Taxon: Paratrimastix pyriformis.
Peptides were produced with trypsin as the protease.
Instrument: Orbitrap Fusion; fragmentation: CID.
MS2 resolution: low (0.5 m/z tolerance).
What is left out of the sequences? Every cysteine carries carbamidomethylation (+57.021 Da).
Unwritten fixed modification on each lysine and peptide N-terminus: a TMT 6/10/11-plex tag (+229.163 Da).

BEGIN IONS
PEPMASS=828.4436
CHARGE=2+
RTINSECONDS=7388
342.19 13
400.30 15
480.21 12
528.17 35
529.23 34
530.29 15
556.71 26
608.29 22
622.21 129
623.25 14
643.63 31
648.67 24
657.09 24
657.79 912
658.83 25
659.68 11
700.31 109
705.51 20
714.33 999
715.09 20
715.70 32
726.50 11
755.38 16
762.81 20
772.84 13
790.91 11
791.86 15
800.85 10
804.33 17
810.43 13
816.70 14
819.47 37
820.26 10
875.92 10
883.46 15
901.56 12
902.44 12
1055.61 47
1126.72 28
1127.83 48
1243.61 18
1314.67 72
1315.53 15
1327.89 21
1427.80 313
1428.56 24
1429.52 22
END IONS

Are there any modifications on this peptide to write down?
No, none.

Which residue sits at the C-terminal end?
Leucine or isoleucine [L/I].

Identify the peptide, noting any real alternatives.
IHFQQGDGMALPL [99%]

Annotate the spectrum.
[(622.21, "b(9)^2"), (657.79, "y(12)^2 or b(10)^2"), (714.33, "b(11)^2"), (819.47, "precursor-H2O^2"), (1055.61, "b(7)"), (1314.67, "b(10)"), (1315.53, "b(10) iso1"), (1427.80, "b(11)")]

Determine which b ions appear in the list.
b7, b9, b10 and b11.

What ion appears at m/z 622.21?
Ion b(9)^2 is the peak at m/z 622.21: the first 9 residues (IHFQQGDGM), charge 2+.

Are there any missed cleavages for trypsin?
There are none.